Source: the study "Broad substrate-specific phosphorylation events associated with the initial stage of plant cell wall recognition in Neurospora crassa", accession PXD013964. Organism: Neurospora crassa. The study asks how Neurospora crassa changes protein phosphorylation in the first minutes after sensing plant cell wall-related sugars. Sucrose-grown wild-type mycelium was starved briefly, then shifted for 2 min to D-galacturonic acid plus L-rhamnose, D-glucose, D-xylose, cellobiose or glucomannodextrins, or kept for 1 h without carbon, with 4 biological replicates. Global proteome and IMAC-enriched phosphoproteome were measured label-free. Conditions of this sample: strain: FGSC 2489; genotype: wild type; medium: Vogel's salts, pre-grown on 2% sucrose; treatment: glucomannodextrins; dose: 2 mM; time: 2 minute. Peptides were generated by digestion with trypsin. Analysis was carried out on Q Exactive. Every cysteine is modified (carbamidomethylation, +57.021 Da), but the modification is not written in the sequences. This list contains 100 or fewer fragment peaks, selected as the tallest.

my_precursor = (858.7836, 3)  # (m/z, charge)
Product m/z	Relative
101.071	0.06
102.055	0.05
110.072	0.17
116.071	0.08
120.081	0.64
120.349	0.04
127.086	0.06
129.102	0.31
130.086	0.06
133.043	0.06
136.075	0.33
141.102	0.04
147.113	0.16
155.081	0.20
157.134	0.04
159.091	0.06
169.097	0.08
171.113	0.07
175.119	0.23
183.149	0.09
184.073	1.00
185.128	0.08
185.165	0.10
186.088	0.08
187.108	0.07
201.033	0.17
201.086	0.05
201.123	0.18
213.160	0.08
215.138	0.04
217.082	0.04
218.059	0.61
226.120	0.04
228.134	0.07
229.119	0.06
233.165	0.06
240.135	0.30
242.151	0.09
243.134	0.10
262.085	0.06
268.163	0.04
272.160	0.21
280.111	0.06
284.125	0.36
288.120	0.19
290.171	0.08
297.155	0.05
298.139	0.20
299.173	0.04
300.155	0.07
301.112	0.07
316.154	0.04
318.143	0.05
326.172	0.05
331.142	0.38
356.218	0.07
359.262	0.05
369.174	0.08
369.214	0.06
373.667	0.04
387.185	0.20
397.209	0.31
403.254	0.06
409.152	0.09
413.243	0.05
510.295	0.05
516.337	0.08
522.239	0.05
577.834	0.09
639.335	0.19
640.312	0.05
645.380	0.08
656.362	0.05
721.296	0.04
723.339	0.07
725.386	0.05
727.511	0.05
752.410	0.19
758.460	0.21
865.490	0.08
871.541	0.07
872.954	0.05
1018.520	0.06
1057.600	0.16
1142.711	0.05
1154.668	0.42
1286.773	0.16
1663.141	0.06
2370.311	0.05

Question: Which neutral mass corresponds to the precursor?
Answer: Taking the proton mass 1.00728 off the m/z and then multiplying by 3 gives 2573.329 Da.

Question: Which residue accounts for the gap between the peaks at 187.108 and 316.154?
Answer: Observed difference: 129.046. Matching residue: glutamate (E). Residue mass: 129.043.

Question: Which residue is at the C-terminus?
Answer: Residue: lysine (K).

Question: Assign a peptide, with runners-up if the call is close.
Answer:
* VSEAVTCFLNADLPGELIELLE(me)K	probable

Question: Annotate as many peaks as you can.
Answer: E immonium (102.055) | F immonium (120.081) | y1-H2O (129.102) | y1-NH3 (130.086) | C(cam) immonium (133.043) | y1 (147.113) | b2-H2O (169.097) | b2 (187.108) | internal-LPG (268.163) | y2-H2O (272.160) | internal-PGE (284.125) | internal-SEA (288.120) | y2 (290.171) | b3-H2O (298.139) | internal-LNA (299.173) | internal-EAV (300.155) | internal-NAD (301.112) | b3 (316.154) | internal-DLP (326.172) | internal-ELI (356.218) | b4-H2O (369.174) | b4 (387.185) | internal-ADLP (397.209) | y3 (403.254) | internal-TCF (409.152) | y4 (516.337) | internal-TCFL (522.239) | y10(2+) (577.834) | internal-PGELIE (639.335) | y5 (645.380) | y6 (758.460) | y7 (871.541) | y9 (1057.600) | y10 (1154.668)